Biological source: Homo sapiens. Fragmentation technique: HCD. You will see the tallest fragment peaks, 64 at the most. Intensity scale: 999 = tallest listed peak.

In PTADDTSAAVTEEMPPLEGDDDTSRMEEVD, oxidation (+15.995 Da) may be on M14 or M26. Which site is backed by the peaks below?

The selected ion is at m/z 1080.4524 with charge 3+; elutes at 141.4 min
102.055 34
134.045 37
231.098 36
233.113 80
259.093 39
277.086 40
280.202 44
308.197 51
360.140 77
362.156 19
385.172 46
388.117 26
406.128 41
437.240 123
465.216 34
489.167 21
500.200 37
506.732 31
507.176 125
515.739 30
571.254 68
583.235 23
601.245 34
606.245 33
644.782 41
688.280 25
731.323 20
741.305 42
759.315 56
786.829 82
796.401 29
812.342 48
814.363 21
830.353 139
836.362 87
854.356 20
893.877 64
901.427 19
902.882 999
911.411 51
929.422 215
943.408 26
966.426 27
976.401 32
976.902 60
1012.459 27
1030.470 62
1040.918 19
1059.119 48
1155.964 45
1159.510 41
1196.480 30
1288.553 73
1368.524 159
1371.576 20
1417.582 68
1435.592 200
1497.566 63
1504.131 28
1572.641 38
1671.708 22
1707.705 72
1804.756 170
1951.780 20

The location is M14: PTADDTSAAVTEEM[+15.9949]PPLEGDDDTSRMEEVD. With the modification on M14 there is a fit to y16^2+ at 902.882, b14 at 1435.592 and y16 at 1804.756; with it on M26 there is not.

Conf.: confident
Fragment assignments: E immonium = 102.055 | y1 = 134.045 | TE internal = 231.098 | y2 = 233.113 | EE internal = 259.093 | EM[+15.9949] internal = 277.086 | PPL internal = 308.197 | TEE internal = 360.140 | y3 = 362.156 | b4 = 385.172 | EEM[+15.9949]-18 internal = 388.117 | EEM[+15.9949] internal = 406.128 | PPLE internal = 437.240 | b5 = 500.200 | TEEM[+15.9949] internal = 507.176 | b6-18 = 583.235 | b6 = 601.245 | b7 = 688.280 | a8 = 731.323 | b8-18 = 741.305 | b8 = 759.315 | b9-18 = 812.342 | b9 = 830.353 | y15^2+ = 854.356 | y16-18^2+ = 893.877 | a10 = 901.427 | y16^2+ = 902.882 | b10-18 = 911.411 | b10 = 929.422 | y8 = 966.426 | y17^2+ = 976.401 | y17^2+ M+1 = 976.902 | b11-18 = 1012.459 | b11 = 1030.470 | y18^2+ = 1040.918 | precursor-64^3+ = 1059.119 | y20^2+ = 1155.964 | b12 = 1159.510 | y10 = 1196.480 | b13 = 1288.553 | y12 = 1368.524 | b14-18 = 1417.582 | b14 = 1435.592 | y13 = 1497.566 | b28^2+ = 1504.131 | y15 = 1707.705 | y16 = 1804.756 | y17 = 1951.780